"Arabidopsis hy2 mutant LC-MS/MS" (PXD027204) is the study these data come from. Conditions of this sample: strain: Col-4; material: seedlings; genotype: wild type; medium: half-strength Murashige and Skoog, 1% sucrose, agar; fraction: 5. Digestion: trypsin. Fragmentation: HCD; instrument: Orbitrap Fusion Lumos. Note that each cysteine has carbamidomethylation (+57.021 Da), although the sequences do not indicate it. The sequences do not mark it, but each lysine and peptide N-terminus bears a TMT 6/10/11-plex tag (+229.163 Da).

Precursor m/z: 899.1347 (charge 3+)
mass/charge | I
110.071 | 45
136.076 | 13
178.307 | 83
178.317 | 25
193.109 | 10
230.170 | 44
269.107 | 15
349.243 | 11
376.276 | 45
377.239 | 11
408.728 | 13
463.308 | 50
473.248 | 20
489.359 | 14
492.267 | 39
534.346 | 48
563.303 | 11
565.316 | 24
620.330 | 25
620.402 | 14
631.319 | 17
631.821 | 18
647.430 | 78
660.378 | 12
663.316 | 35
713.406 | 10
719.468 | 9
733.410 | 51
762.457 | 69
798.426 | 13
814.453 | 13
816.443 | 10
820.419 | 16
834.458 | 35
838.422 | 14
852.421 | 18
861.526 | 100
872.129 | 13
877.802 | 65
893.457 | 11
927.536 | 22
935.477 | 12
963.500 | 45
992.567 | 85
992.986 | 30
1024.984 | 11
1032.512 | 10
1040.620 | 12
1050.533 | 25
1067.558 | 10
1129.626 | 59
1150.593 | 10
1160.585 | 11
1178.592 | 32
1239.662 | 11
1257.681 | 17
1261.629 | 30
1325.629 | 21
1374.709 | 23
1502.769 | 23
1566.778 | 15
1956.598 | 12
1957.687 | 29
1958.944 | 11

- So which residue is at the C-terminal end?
  Lysine [K].

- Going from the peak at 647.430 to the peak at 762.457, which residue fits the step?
  Observed 115.027, residue mass 115.027, matched to aspartate (D).

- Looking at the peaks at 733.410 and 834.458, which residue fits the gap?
  The difference is 101.048, which corresponds to threonine (T), residue mass 101.048.

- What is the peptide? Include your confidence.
  FDAGLTESQM(+15.99)IQHMVDLASK [0.99]

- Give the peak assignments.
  {"y1+": 376.28, "y2+": 463.31, "y3+": 534.35, "y4+": 647.43, "y5+": 762.46, "y6+": 861.53, "y7+": 992.57, "y8+": 1129.63, "y8++": 565.32, "y9+": 1257.68, "b1+": 377.24, "b2+": 492.27, "b3+": 563.30, "b4+": 620.33, "b5+": 733.41, "b6+": 834.46, "b7+": 963.50, "b8+": 1050.53, "b9+": 1178.59, "b10+": 1325.63, "b12+": 1566.78, "b13++": 852.42, "b16++": 1024.98, "b6-H2O+": 816.44, "b9-H2O+": 1160.59, "b10-CH4SO+": 1261.63, "b11-CH4SO+": 1374.71, "b12-CH4SO+": 1502.77, "a1+": 349.24, "a9+": 1150.59, "p-CH4SO+++": 877.80, "p-NH3+++": 893.46, "int. HM": 269.11, "immonium H": 110.07, "tag ion": 230.17}

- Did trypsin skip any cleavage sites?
  Missed cleavages: none.

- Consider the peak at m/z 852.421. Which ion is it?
  mz=852.421; ion=b13++; description=the first 13 residues (FDAGLTESQMIQH), charge 2+